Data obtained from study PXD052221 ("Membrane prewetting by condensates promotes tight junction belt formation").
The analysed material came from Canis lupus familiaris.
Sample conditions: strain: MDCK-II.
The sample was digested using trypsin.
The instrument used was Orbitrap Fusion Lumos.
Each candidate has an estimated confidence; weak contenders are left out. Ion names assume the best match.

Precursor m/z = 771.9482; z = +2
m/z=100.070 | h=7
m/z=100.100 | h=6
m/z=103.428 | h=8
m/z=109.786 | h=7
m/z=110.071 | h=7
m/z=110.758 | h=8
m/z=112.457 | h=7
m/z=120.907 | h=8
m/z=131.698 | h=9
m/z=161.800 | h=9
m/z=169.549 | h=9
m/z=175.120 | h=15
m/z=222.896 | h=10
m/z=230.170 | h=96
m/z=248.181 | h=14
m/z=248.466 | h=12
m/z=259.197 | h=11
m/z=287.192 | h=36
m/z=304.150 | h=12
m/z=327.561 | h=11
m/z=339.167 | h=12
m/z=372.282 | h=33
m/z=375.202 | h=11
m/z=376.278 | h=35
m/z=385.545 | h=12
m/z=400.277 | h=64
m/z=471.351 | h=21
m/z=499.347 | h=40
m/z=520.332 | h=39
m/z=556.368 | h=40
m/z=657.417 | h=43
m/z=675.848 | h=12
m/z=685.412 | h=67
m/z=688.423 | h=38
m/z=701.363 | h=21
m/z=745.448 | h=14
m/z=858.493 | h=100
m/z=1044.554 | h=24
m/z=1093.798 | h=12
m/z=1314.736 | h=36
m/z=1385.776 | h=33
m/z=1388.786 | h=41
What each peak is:
ion	m/z
y1	376.278
y3	520.332
y5	688.423
y6	745.448
y7	858.493
y9	1044.554
b1	287.192
b2	400.277
b3	499.347
b4	556.368
b5	685.412
a1	259.197
a2	372.282
a3	471.351
a5	657.417
int(P[+15.9949]GPA)	339.167
whole tag	230.170
ID: [+229.1629]-GIVGEP[+15.9949]GPAGSK[+229.1629], probability 0.45 / [+229.1629]-GLVGEP[+15.9949]GPAGSK[+229.1629], probability 0.45
Mass alone cannot separate the I and L versions.
Measured neutral mass: 1541.882 Da